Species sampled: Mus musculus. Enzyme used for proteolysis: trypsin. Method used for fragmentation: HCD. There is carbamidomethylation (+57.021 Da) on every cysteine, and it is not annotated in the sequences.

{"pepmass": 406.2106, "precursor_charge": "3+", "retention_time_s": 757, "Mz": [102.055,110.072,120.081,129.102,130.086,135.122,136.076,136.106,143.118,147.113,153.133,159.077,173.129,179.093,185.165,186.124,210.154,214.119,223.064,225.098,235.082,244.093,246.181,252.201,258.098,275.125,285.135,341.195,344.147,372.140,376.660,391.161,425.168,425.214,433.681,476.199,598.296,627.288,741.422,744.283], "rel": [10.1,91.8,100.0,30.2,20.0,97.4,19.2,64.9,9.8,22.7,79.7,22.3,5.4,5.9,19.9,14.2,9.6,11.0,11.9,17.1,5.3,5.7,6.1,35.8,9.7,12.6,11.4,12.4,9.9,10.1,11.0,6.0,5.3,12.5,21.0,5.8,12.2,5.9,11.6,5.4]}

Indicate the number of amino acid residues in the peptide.
10 residues in total.

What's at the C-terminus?
Lysine, K.

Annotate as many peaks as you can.
153.133: y1 +K[Label:13C(6)], 252.201: y2 +V, 741.422: y6, 476.199: b4, 376.660: b6 2+ +FE, 433.681: b7 2+ +N, 135.122: y1-H2O, 136.106: y1-NH3, 425.168: b7-NH3 2+, 186.124: NV-CO internal, 214.119: NV internal, 225.098: SH internal, 244.093: EN internal, 275.125: HH internal, 285.135: HF internal, 391.161: FEN internal, 102.055: imm. E, 110.072: imm. H, 120.081: imm. F

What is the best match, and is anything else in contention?
NSHHFENVVK[Label:13C(6)], 0.99

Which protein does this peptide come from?
Gamma-glutamyl hydrolase (Ggh, Q9Z0L8), residues 281 to 290.

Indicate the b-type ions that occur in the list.
b4, b6 and b7.

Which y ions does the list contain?
y1, y2 and y6.